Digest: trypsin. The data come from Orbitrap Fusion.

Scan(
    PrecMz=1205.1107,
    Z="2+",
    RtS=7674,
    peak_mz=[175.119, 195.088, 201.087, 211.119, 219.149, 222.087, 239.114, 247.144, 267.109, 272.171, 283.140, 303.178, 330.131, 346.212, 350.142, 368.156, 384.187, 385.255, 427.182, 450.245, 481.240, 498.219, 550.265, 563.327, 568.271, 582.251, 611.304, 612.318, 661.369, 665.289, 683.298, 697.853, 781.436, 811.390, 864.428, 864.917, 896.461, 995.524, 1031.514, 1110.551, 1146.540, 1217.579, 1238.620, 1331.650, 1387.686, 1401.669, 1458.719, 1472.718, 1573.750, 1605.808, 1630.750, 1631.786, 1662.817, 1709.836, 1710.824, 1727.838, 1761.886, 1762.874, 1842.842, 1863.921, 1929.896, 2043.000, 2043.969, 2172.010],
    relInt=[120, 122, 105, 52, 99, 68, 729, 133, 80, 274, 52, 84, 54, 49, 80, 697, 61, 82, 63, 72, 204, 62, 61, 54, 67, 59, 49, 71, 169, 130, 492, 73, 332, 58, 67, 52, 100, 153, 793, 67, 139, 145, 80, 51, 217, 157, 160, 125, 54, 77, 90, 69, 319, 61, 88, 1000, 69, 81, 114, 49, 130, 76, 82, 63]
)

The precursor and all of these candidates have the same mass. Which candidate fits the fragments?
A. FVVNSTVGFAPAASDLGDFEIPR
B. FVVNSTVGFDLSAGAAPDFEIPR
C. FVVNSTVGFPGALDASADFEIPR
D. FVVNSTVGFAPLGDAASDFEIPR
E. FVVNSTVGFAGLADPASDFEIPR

Candidate E: FVVNSTVGFAGLADPASDFEIPR.

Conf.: 99%
Matched peaks:
| m/z | ion |
|---|---|
| 1031.514 | y9 |
| 1662.817 | y16 |
| 272.171 | y2 |
| 1387.686 | y13 |
| 661.369 | y5 |
| 1458.719 | y14 |
| 1217.579 | y11 |
| 1146.540 | y10 |
| 247.144 | b2 |
| 175.119 | y1 |
| 219.149 | a2 |
| 385.255 | y3 |
| 1605.808 | y15 |
| 1761.886 | y17 |
| 346.212 | b3 |
Probable second peptide in the scan: THELSDPGTAYQDVDAFLFGAR, charge 2, m/z 1205.56; its peaks: b2 239.114, y3 303.178, b3 368.156, y4 450.245, b4 481.240, y5 563.327, b5 568.271, b6 683.298, y7 781.436, y8 896.461, y9 995.524, y10 1110.551, y11 1238.620, y13 1472.718, y16 1727.838, y18 1929.896, y20 2172.010